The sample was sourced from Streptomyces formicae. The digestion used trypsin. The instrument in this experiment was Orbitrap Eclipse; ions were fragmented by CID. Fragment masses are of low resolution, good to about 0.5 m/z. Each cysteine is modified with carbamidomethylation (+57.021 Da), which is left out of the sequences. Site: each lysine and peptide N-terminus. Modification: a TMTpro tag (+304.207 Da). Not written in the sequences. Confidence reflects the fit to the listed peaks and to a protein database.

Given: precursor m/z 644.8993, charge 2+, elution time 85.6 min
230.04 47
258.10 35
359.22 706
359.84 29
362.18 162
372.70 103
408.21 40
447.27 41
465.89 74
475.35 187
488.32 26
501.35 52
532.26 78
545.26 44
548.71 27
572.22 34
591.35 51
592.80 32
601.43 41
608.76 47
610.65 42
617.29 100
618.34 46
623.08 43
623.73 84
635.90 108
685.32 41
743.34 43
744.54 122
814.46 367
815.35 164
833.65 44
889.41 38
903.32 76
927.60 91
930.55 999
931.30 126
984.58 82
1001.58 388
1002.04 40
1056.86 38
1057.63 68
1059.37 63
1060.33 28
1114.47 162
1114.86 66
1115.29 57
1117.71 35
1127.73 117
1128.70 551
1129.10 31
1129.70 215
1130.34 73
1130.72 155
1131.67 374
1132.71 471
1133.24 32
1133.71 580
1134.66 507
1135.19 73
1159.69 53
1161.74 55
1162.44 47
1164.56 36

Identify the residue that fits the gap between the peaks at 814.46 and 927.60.
That is a gap of 113.14, so it matches leucine or isoleucine (L/I) (residue mass 113.08).

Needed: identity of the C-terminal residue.
Arginine, symbol R.

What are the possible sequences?
GLGLVADALR
Match probability: 99%

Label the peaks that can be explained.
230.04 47 n/a
258.10 35 n/a
359.22 706 y3
359.84 29 n/a
362.18 162 b1
372.70 103 n/a
408.21 40 n/a
447.27 41 a2
465.89 74 n/a
475.35 187 b2
488.32 26 n/a
501.35 52 n/a
532.26 78 b3
545.26 44 y5
548.71 27 n/a
572.22 34 n/a
591.35 51 n/a
592.80 32 n/a
601.43 41 n/a
608.76 47 n/a
610.65 42 n/a
617.29 100 a4
618.34 46 n/a
623.08 43 n/a
623.73 84 n/a
635.90 108 prec-H2O^2
685.32 41 n/a
743.34 43 n/a
744.54 122 b5
814.46 367 y8
815.35 164 y8 M+1
833.65 44 n/a
889.41 38 n/a
903.32 76 n/a
927.60 91 y9
930.55 999 b7
931.30 126 n/a
984.58 82 b8-NH3
1001.58 388 b8
1002.04 40 n/a
1056.86 38 n/a
1057.63 68 n/a
1059.37 63 n/a
1060.33 28 n/a
1114.47 162 n/a
1114.86 66 n/a
1115.29 57 n/a
1117.71 35 n/a
1127.73 117 n/a
1128.70 551 n/a
1129.10 31 n/a
1129.70 215 n/a
1130.34 73 n/a
1130.72 155 n/a
1131.67 374 n/a
1132.71 471 n/a
1133.24 32 n/a
1133.71 580 n/a
1134.66 507 n/a
1135.19 73 n/a
1159.69 53 n/a
1161.74 55 n/a
1162.44 47 n/a
1164.56 36 n/a

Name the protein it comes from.
Zinc protease (KY5_5974, A0A291QHB9), residues 122 to 131.